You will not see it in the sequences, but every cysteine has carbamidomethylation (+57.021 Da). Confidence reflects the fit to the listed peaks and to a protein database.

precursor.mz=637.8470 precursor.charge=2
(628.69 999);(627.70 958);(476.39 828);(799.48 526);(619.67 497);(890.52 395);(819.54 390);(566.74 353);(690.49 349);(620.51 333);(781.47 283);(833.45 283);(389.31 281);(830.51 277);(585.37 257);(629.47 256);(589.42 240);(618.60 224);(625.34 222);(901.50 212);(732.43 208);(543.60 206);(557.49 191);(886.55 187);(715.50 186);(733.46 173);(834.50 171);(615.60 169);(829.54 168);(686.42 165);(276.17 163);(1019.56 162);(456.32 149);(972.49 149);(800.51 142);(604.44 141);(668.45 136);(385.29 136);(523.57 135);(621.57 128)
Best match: AALEAETLSLTR
Confidence: 99%
Elemental formula: C54H95N15O20
Error: -6.5 ppm
Backbone bonds with an ion: 9 of 11
Peak assignments:
* 276.17 = y2
* 389.31 = y3
* 476.39 = y4
* 589.42 = y5
* 690.49 = y6
* 819.54 = y7
* 890.52 = y8
* 1019.56 = y9
* 566.74 = y10++
* 385.29 = b4
* 456.32 = b5
* 585.37 = b6
* 686.42 = b7
* 799.48 = b8
* 886.55 = b9
* 668.45 = b7-H2O
* 781.47 = b8-H2O
* 628.69 = prec-H2O++
* 800.51 = b8 M+1

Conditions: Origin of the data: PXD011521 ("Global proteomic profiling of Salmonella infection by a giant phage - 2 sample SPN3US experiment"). The study profiles the proteome of Salmonella enterica serovar Typhimurium cells infected with the giant phage SPN3US. It compares them with an uninfected culture at 20 minutes post infection. Each sample's gel lane was cut into six slices that were analysed separately. Proteins were digested with trypsin. Measured on LTQ Orbitrap Velos. The fragment scans are low resolution (about ±0.5 m/z).